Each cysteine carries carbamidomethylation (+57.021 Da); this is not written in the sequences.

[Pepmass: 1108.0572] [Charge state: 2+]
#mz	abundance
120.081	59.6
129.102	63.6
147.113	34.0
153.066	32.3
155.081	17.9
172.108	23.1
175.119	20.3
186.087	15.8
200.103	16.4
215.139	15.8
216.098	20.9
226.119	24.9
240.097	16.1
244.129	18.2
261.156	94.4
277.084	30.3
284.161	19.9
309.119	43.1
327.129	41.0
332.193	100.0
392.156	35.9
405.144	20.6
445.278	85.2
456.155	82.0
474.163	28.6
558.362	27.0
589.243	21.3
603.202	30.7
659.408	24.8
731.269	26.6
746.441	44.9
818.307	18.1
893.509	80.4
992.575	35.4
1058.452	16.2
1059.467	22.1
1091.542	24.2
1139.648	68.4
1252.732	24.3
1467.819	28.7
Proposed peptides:
1) QAGSM[Oxidation]EQSQIFVFSTLLANK - secure
Mods: oxidation on M5
Error: +0.4 ppm
Backbone bonds with an ion: 13 of 19
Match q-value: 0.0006
Residues the ladder does not order: Q1-A2, G3-Q7, S8-Q9
Interpreted peaks: 332.193 = y3 | 261.156 = y2 | 445.278 = y4 | 893.509 = y8 | 1139.648 = y10 | 129.102 = y1-H2O | 120.081 = imm(F) | 746.441 = y7 | 327.129 = b4-NH3 | 992.575 = y9 | 147.113 = y1 | 277.084 = M[Oxidation]E internal | 1467.819 = y13 | 474.163 = b5-NH3 | 558.362 = y5 | 731.269 = b7-NH3 | 659.408 = y6 | 1252.732 = y11 | 172.108 = a2 | 216.098 = QS internal | 405.144 = M[Oxidation]EQ internal | 244.129 = y2-NH3 | 200.103 = b2 | 1058.452 = b10-H2O | 240.097 = b3-NH3 | 215.139 = TL internal | 186.087 = AN internal

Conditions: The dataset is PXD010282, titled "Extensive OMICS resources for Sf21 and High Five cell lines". The study covers Spodoptera frugiperda and Trichoplusia ni. Experimental condition: strain: Sf21; material: cells; extract: tryptic peptides, high pH reversed-phase prefractionated; method: MaxQuant Andromeda peak list, HCD FTMS. Proteolysis: trypsin. Peaks come from MaxQuant's processed lists, in which most multiply charged fragments are given as 1+.